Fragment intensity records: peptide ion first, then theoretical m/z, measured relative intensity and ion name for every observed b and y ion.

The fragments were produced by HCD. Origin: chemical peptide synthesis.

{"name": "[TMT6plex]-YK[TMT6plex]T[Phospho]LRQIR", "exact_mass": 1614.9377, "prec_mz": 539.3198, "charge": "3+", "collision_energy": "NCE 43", "mz": [175.119, 286.685, 288.203, 343.227, 375.749, 393.234, 416.262, 572.363, 685.447, 750.491], "intensity": [999, 90, 110, 390, 110, 200, 200, 60, 70, 30], "ion": ["y1", "y4^2", "y2", "y5^2", "b2^2", "b1", "y3", "y4", "y5", "b2"]}

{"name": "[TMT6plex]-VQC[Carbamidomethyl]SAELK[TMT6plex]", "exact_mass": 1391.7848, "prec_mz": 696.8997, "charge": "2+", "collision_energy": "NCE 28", "mz": [329.239, 376.276, 457.297, 489.360, 532.784, 617.328, 689.440, 704.360, 775.397, 776.472, 904.440, 936.502, 1017.524, 1064.561], "intensity": [999, 579, 430, 749, 130, 280, 310, 190, 160, 310, 519, 350, 240, 649], "ion": ["b1", "y1", "b2", "y2", "y7^2", "b3", "y4", "b4", "b5", "y5", "b6", "y6", "b7", "y7"]}

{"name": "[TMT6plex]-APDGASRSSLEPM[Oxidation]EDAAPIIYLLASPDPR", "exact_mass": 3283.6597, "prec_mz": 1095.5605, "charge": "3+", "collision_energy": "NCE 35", "mz": [175.119, 272.172, 301.207, 442.743, 513.287, 571.283, 586.317, 641.346, 642.321, 650.838, 699.365, 755.405, 837.404, 868.489, 884.479, 894.917, 930.436, 965.954, 1014.481, 1031.552, 1057.527, 1071.023, 1127.565, 1144.636, 1171.627, 1209.096, 1257.720, 1265.638, 1300.669, 1322.181, 1322.668, 1354.773, 1357.699, 1358.187, 1386.697, 1425.810, 1492.737, 1496.847, 1507.255], "intensity": [100, 999, 140, 10, 110, 20, 10, 10, 30, 110, 10, 20, 10, 30, 10, 80, 40, 90, 10, 50, 10, 50, 60, 30, 10, 40, 20, 40, 60, 10, 20, 120, 10, 10, 10, 20, 10, 50, 20], "ion": ["y1", "y2", "b1", "b7^2", "b3", "y5", "b10^2", "b5", "y6", "b11^2", "b12^2", "y7", "b14^2", "y8", "b7", "b15^2", "b16^2", "b17^2", "b18^2", "y9", "y19^2", "b19^2", "b20^2", "y10", "b10", "b21^2", "y11", "b22^2", "b11", "b23^2", "y24^2", "y12", "b24^2", "y25^2", "y26^2", "y13", "y28^2", "y14", "b27^2"]}

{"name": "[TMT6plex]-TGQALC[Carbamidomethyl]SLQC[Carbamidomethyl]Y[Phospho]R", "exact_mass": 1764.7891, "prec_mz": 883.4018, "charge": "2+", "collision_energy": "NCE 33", "mz": [175.119, 331.218, 388.239, 418.149, 516.298, 578.179, 587.335, 700.419, 860.450, 906.354, 947.482, 1060.566, 1066.385, 1179.469, 1188.624, 1250.506, 1348.655, 1435.586, 1591.685], "intensity": [779, 919, 480, 240, 909, 450, 959, 999, 619, 569, 559, 599, 480, 380, 549, 470, 150, 470, 250], "ion": ["y1", "b1", "b2", "y2", "b3", "y3", "b4", "b5", "b6", "y6", "b7", "b8", "y7", "y8", "b9", "y9", "b10", "y11", "b11"]}